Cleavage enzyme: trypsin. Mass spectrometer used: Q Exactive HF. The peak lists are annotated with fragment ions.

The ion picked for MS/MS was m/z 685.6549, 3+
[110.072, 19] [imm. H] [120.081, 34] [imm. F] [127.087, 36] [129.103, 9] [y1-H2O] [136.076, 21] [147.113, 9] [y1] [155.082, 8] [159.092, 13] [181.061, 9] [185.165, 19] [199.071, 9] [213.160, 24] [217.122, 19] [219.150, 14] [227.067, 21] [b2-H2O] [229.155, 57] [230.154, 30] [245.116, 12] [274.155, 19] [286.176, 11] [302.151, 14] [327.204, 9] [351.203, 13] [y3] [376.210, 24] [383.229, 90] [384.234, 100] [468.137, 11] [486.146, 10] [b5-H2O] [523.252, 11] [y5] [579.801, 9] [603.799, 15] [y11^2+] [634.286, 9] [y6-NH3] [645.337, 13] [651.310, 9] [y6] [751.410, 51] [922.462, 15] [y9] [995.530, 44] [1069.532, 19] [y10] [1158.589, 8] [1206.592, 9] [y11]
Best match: EDGSDVFVHFSAIQGDGFK (confidence 90%)
Mods: none
Precursor error: +2.3 ppm
Matched intensity: 23%
Measured neutral mass: 2053.943 Da
Order not fixed by the main ion series: E1-V8, S11-I13, G15-D16, G17-F18